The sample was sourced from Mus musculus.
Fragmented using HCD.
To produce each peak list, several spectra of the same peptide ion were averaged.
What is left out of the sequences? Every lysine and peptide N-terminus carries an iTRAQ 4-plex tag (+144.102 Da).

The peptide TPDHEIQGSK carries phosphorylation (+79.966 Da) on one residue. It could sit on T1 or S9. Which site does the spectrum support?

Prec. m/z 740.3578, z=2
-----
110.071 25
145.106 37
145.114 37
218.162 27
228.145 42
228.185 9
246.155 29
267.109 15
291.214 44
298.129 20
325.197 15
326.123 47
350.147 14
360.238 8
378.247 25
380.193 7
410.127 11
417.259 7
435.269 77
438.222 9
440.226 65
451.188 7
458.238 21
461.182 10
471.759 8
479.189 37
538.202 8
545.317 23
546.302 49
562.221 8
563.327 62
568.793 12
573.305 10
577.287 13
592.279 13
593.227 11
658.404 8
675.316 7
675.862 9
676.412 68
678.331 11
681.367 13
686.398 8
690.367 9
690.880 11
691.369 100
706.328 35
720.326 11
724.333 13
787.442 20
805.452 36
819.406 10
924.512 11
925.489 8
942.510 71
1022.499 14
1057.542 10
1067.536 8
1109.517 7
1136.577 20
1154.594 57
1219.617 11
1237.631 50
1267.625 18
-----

The modification is located at T1, i.e. T[+79.9663]PDHEIQGSK. On the basis of y3 at 435.269, y5 at 676.412 and y7 at 942.510, the site that fits is T1, not S9.

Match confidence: 0.99
Annotated peaks:
mz,ion
291.214,y1
378.247,y2
435.269,y3
563.327,y4
676.412,y5
805.452,y6
942.510,y7
471.759,y7 2+
1057.542,y8
1154.594,y9
326.123,b1
538.202,b3
360.238,y2-H2O
417.259,y3-H2O
545.317,y4-H2O
546.302,y4-NH3
658.404,y5-H2O
787.442,y6-H2O
925.489,y7-NH3
1136.577,y9-H2O
568.793,y9-H2O 2+
325.197,b2-H3PO4
440.226,b3-H3PO4
577.287,b4-H3PO4
706.328,b5-H3PO4
819.406,b6-H3PO4
298.129,a1
691.369,precursor-H3PO4 2+
267.109,internal-HE
350.147,internal-PDH
380.193,internal-HEI
479.189,internal-PDHE
592.279,internal-PDHEI
720.326,internal-PDHEIQ
110.071,immonium H
145.106,whole tag